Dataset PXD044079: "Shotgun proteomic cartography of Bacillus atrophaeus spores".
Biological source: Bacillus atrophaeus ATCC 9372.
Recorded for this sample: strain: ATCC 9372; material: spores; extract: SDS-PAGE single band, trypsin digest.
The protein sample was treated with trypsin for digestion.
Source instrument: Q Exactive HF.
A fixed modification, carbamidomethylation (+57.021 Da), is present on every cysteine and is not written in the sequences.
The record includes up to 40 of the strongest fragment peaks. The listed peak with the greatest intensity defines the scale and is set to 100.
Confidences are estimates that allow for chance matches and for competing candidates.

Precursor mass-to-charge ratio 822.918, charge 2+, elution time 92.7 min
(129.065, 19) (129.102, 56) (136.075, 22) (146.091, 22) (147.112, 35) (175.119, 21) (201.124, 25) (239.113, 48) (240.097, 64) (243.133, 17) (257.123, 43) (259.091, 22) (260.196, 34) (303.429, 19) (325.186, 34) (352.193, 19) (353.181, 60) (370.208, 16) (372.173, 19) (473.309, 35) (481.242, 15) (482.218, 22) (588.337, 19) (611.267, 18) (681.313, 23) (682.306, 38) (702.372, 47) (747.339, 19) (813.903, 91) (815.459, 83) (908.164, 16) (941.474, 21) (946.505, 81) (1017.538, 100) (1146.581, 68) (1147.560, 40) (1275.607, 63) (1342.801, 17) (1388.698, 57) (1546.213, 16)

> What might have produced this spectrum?
1) QQIEEAMLNDNVLK: 99%

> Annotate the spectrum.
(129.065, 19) [?] (129.102, 56) [y1-H2O] (136.075, 22) [?] (146.091, 22) [?] (147.112, 35) [y1] (175.119, 21) [?] (201.124, 25) [?] (239.113, 48) [b2-H2O] (240.097, 64) [b2-NH3] (243.133, 17) [IE internal] (257.123, 43) [b2] (259.091, 22) [EE internal] (260.196, 34) [y2] (303.429, 19) [?] (325.186, 34) [?] (352.193, 19) [b3-H2O] (353.181, 60) [b3-NH3] (370.208, 16) [b3] (372.173, 19) [IEE internal] (473.309, 35) [y4] (481.242, 15) [b4-H2O] (482.218, 22) [b4-NH3] (588.337, 19) [y5] (611.267, 18) [b5-NH3] (681.313, 23) [b6-H2O] (682.306, 38) [b6-NH3] (702.372, 47) [y6] (747.339, 19) [?] (813.903, 91) [precursor-H2O++] (815.459, 83) [y7] (908.164, 16) [?] (941.474, 21) [?] (946.505, 81) [y8] (1017.538, 100) [y9] (1146.581, 68) [y10] (1147.560, 40) [?] (1275.607, 63) [y11] (1342.801, 17) [?] (1388.698, 57) [y12] (1546.213, 16) [?]

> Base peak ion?
The identity of the m/z 1017.538 peak is y9: the last 9 residues (AMLNDNVLK), charge 1+.

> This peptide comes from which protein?
Integrase phage SPbeta (BATR1942_07680, A0ABN3Z8P0), residues 151 to 164.